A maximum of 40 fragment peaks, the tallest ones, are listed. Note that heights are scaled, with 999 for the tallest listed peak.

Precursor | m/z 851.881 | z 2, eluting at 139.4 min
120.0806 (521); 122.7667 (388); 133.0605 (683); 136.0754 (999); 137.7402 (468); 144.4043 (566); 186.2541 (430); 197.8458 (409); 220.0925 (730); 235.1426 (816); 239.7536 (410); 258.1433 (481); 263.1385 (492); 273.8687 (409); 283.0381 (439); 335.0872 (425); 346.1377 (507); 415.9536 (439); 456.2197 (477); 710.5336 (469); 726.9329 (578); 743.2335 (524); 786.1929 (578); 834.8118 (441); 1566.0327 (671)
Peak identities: 133.0605: y1 +N | 220.0925: y2 +S | 258.1433: b3 +VSA | 136.0754: immonium Y
Peptide call: VSAYMSWINNVM(+15.99)ASN, unlikely; VSAYM(+15.99)SWINNVMASN, unlikely

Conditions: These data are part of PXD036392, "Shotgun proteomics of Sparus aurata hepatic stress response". Sampled organism(s): Sparus aurata. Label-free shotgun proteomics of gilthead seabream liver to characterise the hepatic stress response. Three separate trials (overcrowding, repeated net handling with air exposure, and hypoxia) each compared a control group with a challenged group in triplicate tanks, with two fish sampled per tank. Digested with trypsin. Note that the instrument was Q Exactive.